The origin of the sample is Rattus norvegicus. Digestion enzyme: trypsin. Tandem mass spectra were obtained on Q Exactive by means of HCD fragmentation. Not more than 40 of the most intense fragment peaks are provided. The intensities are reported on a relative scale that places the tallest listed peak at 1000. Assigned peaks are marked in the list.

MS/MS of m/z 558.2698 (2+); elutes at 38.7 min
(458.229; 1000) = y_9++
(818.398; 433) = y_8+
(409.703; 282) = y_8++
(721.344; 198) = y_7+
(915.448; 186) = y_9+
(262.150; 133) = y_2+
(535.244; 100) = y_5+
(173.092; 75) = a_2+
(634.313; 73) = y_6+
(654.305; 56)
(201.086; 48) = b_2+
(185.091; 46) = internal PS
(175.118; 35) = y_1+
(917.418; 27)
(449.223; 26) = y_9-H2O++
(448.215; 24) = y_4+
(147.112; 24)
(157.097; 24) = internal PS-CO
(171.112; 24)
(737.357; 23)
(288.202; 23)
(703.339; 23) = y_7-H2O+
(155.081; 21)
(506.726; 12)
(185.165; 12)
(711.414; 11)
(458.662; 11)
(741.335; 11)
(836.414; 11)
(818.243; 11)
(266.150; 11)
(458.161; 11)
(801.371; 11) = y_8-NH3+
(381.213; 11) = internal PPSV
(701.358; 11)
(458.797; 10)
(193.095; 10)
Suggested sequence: AEPPSVSGESR
Probability correct: 99%
Modified residues: none
Calculated mass: 1114.5255 Da
Precursor mass error: -0.4 ppm
Intensity explained: 89%
Cleavages seen: 8 of 10
Organism: Rattus norvegicus
Measured neutral mass: 1114.525 Da
Residues whose order the peaks leave open: A1-E2, G8-E9